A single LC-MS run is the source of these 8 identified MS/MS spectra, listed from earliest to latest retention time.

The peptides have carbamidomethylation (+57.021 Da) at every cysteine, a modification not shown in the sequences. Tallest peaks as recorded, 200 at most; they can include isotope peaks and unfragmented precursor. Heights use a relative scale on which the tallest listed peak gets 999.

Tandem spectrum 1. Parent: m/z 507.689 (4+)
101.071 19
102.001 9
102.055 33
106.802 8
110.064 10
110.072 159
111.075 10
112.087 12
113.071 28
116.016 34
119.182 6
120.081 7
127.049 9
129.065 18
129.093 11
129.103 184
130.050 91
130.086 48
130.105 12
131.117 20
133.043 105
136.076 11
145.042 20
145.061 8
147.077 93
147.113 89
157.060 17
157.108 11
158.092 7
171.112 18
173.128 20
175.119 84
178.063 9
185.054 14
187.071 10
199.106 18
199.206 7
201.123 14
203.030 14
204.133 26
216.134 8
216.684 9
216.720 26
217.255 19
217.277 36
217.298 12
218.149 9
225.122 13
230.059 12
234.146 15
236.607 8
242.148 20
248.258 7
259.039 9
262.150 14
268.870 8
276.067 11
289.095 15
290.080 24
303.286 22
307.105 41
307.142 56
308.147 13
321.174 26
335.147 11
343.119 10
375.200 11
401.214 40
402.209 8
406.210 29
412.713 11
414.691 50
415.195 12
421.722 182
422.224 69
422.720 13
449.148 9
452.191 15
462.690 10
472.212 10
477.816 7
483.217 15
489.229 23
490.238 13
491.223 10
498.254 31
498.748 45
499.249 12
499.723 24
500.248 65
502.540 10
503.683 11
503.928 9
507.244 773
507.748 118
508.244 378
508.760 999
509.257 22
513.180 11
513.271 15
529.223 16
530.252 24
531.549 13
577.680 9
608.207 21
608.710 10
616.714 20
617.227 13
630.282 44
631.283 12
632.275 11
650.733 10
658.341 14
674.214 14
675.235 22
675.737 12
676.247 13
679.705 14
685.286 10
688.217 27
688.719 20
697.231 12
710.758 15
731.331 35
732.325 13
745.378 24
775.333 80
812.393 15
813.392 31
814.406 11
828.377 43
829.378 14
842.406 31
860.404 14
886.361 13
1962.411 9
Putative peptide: CDCSHADGCHPTTGHCR [confident, 99%]
Annotated peaks:
110.072 imm. H
111.075 imm. H+i
112.087 imm. R-NH3
133.043 a1
157.108 y1-H2O
158.092 y1-NH3
175.119 y1
236.607 y3^2
276.067 b2
335.147 y2
414.691 y7^2
415.195 y7^2+i
472.212 y3
483.217 y8^2
502.540 y13^3
529.223 y4
531.549 y14^3
630.282 y5
631.283 y5+i
731.331 y6
828.377 y7
829.378 y7+i

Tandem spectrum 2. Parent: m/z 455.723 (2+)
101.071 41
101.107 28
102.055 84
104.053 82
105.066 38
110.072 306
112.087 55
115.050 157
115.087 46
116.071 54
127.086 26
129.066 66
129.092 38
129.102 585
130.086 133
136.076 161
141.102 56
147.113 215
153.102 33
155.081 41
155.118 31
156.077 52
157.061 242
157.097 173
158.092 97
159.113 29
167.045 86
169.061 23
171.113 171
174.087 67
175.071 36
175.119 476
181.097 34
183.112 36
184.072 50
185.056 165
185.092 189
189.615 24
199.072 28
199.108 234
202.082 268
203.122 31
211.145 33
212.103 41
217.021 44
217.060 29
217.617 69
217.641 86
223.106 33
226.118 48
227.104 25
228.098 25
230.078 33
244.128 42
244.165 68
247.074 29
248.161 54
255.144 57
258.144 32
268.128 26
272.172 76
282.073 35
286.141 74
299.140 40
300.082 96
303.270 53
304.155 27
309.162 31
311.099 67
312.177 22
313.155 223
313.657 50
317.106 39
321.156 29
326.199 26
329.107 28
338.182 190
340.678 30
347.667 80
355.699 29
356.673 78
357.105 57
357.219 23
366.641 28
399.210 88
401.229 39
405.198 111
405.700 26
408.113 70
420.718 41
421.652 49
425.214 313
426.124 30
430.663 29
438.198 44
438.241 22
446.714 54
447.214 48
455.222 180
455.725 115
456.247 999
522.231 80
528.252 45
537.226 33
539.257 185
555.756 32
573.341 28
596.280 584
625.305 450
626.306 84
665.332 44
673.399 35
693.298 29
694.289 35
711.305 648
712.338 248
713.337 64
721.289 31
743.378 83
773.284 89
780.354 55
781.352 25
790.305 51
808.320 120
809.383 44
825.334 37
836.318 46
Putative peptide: TPSPESHR [confident, 99%]
Annotated peaks:
102.055 imm. E
110.072 imm. H
112.087 imm. R-NH3
158.092 y1-NH3
171.113 a2
175.119 y1
181.097 b2-H2O
199.108 b2
258.144 a3
268.128 b3-H2O
286.141 b3
312.177 y2
313.155 y5^2
313.657 y5^2+i
347.667 y6-H2O^2
356.673 y6^2
399.210 y3
405.198 y7^2
405.700 y7^2+i
446.714 precursor-H2O^2
447.214 precursor-H2O^2+i
455.725 precursor^2
528.252 y4
625.305 y5
626.306 y5+i
712.338 y6
713.337 y6+i
809.383 y7
Probable co-eluting peptide: GGSDGYGSGR (2+, m/z 456.69): b2 115.050, b3 202.082, y5 539.257, y6 596.280, y7 711.305

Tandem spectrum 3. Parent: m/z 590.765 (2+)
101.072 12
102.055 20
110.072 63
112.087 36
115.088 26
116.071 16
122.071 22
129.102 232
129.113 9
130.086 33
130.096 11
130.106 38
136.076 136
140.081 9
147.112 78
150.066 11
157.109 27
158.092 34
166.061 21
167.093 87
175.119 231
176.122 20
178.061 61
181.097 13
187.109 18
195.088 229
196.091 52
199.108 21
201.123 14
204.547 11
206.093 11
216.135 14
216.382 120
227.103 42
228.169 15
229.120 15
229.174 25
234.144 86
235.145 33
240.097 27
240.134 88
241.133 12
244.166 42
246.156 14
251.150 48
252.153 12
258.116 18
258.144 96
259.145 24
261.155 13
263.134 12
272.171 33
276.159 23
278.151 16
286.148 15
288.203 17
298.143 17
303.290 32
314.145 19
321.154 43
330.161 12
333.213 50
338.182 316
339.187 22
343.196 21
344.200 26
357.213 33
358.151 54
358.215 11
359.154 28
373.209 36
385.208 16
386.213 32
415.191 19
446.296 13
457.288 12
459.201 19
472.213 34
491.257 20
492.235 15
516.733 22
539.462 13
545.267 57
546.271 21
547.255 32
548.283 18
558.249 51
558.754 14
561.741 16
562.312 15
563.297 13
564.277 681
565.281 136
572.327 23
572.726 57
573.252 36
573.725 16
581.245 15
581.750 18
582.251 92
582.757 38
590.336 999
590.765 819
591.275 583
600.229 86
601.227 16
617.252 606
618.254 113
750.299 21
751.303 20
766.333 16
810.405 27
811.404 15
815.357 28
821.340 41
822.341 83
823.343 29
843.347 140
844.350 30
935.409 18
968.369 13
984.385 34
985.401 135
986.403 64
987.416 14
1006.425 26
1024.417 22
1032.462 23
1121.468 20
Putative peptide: REESDPEYR [confident, 99%]
Annotated peaks:
102.055 imm. E
112.087 imm. R-NH3
129.113 a1
136.076 imm. Y
157.109 y1-H2O
158.092 y1-NH3
175.119 y1
176.122 y1+i
199.108 PE-CO internal
227.103 PE internal
286.148 b2
321.154 y2-NH3
338.182 y2
339.187 y2+i
415.191 b3
547.255 y4-NH3
564.277 y4
565.281 y4+i
581.750 precursor-H2O^2
582.251 precursor-NH3^2
582.757 precursor-NH3^2+i
590.765 precursor^2
600.229 b5-NH3
601.227 b5-NH3+i
617.252 b5
618.254 b5+i
766.333 y6
815.357 a7
843.347 b7
844.350 b7+i
1006.425 b8
1024.417 y8

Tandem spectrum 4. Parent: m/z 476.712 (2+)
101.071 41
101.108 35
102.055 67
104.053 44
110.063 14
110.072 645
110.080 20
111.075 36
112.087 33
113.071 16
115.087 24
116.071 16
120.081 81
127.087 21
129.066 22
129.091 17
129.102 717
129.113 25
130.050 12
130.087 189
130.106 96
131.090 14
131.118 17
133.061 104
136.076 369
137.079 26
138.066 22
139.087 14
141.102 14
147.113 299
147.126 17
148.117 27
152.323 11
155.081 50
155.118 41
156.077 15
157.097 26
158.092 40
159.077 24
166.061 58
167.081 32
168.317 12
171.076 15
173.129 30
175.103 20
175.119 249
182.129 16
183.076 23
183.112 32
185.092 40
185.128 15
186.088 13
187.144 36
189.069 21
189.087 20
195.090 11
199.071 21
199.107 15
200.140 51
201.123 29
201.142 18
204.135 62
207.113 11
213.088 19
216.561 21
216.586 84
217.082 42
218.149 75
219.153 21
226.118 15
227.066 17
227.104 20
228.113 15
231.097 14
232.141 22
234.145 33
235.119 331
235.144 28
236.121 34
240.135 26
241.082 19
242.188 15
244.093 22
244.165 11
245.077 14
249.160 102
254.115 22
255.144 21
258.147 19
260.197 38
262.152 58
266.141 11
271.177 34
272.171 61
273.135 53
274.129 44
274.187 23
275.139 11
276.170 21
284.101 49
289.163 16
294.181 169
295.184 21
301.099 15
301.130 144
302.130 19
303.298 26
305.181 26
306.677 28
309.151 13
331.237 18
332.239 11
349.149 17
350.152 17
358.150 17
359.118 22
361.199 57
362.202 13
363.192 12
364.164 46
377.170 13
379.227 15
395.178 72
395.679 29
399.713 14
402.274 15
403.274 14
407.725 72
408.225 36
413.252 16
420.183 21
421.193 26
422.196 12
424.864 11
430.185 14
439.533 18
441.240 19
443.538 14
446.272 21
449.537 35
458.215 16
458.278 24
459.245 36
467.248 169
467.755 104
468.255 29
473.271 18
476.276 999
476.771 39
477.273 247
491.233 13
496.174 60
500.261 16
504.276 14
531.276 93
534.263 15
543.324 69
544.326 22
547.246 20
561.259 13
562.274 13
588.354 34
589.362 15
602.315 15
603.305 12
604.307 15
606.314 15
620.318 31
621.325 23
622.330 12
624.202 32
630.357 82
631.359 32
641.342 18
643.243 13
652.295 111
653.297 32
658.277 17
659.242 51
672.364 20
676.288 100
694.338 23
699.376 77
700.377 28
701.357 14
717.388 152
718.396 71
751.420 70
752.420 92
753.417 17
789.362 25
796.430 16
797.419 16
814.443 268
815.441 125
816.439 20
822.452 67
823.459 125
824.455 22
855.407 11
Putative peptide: YHGGEDFK [fairly confident, 95%]
Annotated peaks:
101.108 imm. K
102.055 imm. E
110.072 imm. H
111.075 imm. H+i
120.081 imm. F
129.102 y1-H2O
130.087 y1-NH3
131.090 y1-NH3+i
136.076 imm. Y
137.079 imm. Y+i
147.113 y1
148.117 y1+i
244.093 GGE internal
273.135 a2
276.170 y2-H2O
294.181 y2
295.184 y2+i
301.130 b2
302.130 b2+i
358.150 b3
359.118 GGED internal
395.178 y7^2
395.679 y7^2+i
652.295 y6
653.297 y6+i
659.242 b6

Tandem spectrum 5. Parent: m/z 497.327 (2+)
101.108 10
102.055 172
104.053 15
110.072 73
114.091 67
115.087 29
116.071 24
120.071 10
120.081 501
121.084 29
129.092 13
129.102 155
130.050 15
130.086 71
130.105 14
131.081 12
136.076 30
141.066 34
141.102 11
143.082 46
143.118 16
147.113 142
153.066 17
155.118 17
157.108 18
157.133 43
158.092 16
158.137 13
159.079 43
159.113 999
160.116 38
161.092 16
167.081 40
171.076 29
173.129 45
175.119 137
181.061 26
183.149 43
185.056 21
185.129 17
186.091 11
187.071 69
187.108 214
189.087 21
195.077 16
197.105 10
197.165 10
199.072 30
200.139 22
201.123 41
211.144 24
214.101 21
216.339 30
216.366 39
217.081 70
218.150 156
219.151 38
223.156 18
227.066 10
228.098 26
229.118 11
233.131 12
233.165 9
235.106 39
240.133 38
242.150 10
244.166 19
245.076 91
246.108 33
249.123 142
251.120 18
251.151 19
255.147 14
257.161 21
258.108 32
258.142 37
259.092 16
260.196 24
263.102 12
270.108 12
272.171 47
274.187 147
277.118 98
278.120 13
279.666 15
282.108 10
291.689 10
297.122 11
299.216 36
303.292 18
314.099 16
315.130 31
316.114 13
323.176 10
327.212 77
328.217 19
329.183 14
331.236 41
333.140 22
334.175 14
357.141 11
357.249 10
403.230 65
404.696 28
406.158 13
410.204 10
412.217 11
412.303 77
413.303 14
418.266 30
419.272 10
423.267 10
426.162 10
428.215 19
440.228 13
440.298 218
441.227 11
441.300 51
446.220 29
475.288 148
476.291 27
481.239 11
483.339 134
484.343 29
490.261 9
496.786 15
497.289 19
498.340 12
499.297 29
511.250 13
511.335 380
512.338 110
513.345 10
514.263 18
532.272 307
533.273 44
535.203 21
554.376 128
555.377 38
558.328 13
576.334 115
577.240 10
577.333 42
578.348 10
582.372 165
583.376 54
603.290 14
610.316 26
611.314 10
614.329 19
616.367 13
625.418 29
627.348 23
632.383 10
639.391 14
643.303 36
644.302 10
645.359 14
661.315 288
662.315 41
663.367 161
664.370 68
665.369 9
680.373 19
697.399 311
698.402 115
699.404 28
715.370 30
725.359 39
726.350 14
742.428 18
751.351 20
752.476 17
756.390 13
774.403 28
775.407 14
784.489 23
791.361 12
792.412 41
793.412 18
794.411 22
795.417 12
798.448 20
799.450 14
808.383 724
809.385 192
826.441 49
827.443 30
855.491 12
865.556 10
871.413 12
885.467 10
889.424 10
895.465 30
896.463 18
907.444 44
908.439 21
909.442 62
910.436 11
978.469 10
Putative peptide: KLIQVAPPK [fairly confident, 85%]
Annotated peaks:
101.108 a1
129.102 y1-H2O
130.086 y1-NH3
130.105 y1-H2O+i
147.113 y1
233.165 b4-H2O^2
244.166 y2
639.391 y6
752.476 y7
865.556 y8
Probable co-eluting peptide: SVFEEEVR (2+, m/z 497.75): y1 175.119, b2 187.108, y2 274.187, b3 334.175, y3 403.230, y4 532.272, y5 661.315, y6 808.383

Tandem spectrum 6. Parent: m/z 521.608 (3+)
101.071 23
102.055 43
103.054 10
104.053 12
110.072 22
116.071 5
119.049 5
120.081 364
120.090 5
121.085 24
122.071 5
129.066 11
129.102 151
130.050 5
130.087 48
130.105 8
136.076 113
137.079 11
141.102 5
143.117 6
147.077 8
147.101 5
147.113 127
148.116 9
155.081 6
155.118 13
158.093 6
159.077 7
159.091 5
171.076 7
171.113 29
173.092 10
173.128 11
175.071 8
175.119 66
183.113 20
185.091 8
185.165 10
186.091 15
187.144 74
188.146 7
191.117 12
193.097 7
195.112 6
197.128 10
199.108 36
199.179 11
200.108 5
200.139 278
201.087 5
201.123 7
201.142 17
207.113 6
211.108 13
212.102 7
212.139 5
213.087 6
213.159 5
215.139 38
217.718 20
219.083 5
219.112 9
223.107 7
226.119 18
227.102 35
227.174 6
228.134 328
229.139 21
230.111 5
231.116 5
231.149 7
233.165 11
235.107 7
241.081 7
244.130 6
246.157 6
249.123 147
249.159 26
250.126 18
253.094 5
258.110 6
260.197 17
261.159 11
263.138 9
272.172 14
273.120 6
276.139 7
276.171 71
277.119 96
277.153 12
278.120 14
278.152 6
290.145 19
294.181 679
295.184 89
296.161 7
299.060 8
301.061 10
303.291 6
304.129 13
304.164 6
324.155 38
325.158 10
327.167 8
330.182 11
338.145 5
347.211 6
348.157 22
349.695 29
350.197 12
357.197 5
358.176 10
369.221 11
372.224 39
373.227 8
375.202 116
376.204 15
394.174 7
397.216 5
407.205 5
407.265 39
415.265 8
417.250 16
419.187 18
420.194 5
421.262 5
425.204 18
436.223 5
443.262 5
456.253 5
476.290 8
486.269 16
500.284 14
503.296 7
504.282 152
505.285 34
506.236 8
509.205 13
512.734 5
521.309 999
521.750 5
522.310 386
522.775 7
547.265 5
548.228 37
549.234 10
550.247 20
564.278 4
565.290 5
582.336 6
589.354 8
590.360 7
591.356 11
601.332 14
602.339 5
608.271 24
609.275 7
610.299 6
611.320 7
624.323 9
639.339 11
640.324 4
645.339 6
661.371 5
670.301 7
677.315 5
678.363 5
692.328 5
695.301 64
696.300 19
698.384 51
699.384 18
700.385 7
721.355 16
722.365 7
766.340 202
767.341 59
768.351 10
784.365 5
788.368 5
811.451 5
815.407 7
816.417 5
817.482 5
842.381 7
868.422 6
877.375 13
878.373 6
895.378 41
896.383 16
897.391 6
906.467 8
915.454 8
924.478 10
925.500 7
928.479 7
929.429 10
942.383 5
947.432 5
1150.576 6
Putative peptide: TITPPEPEPTGAPQK [fairly confident, 90%]
Annotated peaks:
101.071 imm. Q
102.055 imm. E
129.102 y1-H2O
130.087 y1-NH3
130.105 y1-H2O+i
147.113 y1
148.116 y1+i
187.144 a2
188.146 a2+i
197.128 b2-H2O
215.139 b2
349.695 y7^2
350.197 y7^2+i
372.224 y3
373.227 y3+i
443.262 y4
500.284 y5
601.332 y6
602.339 y6+i
624.323 y12^2
639.339 b6
698.384 y7
699.384 y7+i
700.385 y7+2i
906.467 y9-H2O
924.478 y9
1150.576 y11
Probable co-eluting peptide: FEAFEEDR (2+, m/z 521.73): y1 175.119, b2 277.119, y2 290.145, b3 348.157, y3 419.187, y4 548.228, y5 695.301, y6 766.340, y7 895.378

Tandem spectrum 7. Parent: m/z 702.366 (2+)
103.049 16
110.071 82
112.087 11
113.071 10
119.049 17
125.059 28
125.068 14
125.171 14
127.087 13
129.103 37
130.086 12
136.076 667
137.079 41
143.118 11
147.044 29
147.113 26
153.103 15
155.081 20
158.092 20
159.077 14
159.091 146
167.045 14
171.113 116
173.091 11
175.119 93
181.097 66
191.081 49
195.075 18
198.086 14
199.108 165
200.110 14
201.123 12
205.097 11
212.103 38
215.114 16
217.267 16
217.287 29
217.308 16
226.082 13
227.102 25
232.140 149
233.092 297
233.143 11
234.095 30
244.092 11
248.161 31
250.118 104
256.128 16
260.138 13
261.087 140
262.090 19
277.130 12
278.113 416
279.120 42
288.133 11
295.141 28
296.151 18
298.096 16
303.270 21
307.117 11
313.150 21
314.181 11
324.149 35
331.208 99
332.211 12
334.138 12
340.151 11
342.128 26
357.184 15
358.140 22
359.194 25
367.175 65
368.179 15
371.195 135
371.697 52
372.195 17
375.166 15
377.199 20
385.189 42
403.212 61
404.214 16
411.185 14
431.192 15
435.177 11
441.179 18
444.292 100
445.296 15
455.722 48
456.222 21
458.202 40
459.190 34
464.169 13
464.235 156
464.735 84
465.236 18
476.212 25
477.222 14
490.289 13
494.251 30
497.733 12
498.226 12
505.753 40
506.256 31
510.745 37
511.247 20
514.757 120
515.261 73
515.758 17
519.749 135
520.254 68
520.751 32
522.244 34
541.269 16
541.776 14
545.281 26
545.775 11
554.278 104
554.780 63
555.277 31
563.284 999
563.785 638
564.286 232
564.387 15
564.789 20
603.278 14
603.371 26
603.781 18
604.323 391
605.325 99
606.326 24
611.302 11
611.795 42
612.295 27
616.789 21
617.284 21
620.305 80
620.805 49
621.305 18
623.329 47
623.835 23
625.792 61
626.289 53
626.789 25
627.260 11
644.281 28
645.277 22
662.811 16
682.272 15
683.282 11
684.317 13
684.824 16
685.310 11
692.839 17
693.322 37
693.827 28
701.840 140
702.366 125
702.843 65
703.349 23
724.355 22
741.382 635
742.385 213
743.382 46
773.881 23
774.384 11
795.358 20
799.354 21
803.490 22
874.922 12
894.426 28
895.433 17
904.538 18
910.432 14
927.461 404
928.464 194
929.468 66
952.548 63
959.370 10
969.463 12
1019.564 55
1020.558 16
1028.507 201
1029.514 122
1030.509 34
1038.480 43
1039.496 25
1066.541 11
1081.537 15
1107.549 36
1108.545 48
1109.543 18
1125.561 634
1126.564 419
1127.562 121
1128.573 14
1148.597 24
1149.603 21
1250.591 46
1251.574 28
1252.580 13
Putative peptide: TGPEDTTVLIETK [fairly confident, 90%]
Annotated peaks:
129.103 y1-H2O
130.086 y1-NH3
147.113 y1
159.077 b2
248.161 y2
256.128 b3
359.194 y3-H2O
377.199 y3
490.289 y4
603.371 y5
623.329 y11^2
623.835 y11^2+i
702.366 precursor^2
803.490 y7
904.538 y8
1019.564 y9
1148.597 y10
1149.603 y10+i

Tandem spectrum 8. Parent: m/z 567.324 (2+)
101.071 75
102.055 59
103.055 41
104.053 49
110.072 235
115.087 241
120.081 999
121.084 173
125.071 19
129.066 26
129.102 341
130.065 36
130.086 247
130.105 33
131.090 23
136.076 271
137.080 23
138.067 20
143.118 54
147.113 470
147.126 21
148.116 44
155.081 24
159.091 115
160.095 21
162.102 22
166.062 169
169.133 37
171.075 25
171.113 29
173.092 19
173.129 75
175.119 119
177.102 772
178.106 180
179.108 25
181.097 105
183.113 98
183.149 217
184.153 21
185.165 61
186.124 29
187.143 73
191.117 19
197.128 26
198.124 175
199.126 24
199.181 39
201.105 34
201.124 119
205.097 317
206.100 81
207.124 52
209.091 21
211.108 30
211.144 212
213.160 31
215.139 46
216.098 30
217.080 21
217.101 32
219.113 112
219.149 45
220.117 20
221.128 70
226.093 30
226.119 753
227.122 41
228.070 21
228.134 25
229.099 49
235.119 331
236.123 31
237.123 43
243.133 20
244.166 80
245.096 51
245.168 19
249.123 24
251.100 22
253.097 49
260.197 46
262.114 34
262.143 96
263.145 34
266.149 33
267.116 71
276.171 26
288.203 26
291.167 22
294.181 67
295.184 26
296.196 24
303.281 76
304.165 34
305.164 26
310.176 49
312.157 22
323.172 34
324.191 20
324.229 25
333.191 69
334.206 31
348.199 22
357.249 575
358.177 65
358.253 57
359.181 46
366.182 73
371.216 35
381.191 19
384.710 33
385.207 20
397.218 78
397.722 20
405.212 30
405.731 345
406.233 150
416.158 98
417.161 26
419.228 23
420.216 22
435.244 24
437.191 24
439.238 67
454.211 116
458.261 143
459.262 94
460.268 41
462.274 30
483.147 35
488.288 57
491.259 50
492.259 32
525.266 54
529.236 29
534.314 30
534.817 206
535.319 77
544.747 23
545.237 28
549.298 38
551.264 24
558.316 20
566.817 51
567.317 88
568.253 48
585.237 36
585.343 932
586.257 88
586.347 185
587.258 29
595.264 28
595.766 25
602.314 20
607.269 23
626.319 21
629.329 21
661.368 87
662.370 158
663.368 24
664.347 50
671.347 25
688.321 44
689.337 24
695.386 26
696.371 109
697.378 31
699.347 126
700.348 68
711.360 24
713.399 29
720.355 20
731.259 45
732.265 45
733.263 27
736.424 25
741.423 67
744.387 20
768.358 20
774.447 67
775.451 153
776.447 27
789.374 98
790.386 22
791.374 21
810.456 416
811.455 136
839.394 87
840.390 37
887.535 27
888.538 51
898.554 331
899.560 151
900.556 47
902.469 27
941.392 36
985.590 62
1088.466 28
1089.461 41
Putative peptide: [Gln->pyro-Glu]-QVLPQPMPIK [confident, 99%]
Annotated peaks:
101.071 imm. Q
104.053 imm. M
129.102 y1-H2O
130.086 y1-NH3
130.105 y1-H2O+i
131.090 y1-NH3+i
147.113 y1
148.116 y1+i
183.113 a2
211.108 b2
260.197 y2
296.196 a3
323.172 PQP internal
324.191 b3
357.249 y3
358.253 y3+i
397.218 y7-NH3^2
397.722 y7-NH3^2+i
405.731 y7^2
406.233 y7^2+i
439.238 PMPI internal
454.211 PQPM internal
462.274 y8^2
488.288 y4
549.298 b5
551.264 PQPMP internal
558.316 precursor-H2O^2
585.343 y5
586.347 y5+i
629.329 b6-NH3
664.347 PQPMPI internal
696.371 y6-NH3
697.378 y6-NH3+i
713.399 y6
810.456 y7
811.455 y7+i

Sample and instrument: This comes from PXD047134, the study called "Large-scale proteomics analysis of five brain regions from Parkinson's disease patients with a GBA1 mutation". Source organism: Homo sapiens. Proteolysis was carried out with trypsin. Instrument: Q Exactive HF (fragmentation by HCD).